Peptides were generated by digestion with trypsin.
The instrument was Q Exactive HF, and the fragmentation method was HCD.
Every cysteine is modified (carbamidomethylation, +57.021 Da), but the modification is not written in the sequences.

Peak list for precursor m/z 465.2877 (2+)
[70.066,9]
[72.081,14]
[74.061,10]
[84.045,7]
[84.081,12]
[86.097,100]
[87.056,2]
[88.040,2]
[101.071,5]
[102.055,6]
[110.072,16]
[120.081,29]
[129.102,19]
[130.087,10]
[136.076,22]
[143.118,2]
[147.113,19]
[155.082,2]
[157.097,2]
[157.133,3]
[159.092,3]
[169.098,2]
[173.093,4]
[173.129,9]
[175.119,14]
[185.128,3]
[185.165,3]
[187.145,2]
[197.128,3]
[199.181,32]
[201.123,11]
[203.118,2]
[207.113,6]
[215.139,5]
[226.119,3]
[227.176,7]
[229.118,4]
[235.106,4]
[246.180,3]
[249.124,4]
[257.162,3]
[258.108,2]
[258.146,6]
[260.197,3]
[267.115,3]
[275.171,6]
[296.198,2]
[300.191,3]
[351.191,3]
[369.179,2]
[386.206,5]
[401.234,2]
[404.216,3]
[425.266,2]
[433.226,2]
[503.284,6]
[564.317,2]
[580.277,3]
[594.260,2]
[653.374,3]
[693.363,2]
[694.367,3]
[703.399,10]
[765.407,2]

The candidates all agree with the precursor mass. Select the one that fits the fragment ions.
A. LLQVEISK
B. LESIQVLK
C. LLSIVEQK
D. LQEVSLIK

C, LLSIVEQK.

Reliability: confident
Assignments:
* 147.113 = y(1)
* 275.171 = y(2)
* 404.216 = y(3)
* 503.284 = y(4)
* 703.399 = y(6)
* 227.176 = b(2)
* 129.102 = y(1)-H2O
* 130.087 = y(1)-NH3
* 257.162 = y(2)-H2O
* 258.146 = y(2)-NH3
* 386.206 = y(3)-H2O
* 296.198 = b(3)-H2O
* 199.181 = a(2)
* 173.129 = internal-LS-CO
* 201.123 = internal-LS
* 229.118 = internal-VE
* 258.108 = internal-EQ
* 300.191 = internal-SIV
* 72.081 = imm V
* 84.045 = imm E-H2O
* 84.081 = imm K-NH3
* 86.097 = imm L/I
* 101.071 = imm Q
* 102.055 = imm E